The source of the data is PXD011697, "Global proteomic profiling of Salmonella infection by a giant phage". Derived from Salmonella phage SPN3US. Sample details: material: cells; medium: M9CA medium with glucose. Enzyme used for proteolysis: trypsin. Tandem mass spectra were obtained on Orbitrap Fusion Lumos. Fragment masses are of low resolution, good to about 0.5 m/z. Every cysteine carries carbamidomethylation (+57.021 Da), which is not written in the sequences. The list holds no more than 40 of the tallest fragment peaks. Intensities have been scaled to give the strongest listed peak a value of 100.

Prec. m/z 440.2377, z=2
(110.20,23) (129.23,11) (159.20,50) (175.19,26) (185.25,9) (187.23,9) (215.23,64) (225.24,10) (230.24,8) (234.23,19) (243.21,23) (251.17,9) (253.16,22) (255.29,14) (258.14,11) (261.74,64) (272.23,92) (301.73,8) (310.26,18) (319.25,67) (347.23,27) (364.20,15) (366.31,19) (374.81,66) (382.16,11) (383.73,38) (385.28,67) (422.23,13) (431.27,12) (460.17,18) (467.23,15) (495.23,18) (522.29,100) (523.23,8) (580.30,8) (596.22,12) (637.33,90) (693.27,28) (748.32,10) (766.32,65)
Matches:
1. LEDHLPR | near certain
Modified residues: none
Share of listed intensity explained: 66%
Bond coverage: 6 of 6
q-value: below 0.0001
Observed mass: 878.461 Da
Order not fixed by the main ion series: none
Peak assignments: immonium H 110.20; y1 175.19; a2 215.23; b2-H2O 225.24; b2 243.21; y4++ 261.74; y2 272.23; y5++ 319.25; y6++ 383.73; y3 385.28; precursor-H2O++ 431.27; a4 467.23; b4 495.23; y4 522.29; y4 13C 523.23; a5 580.30; y5 637.33; y6 766.32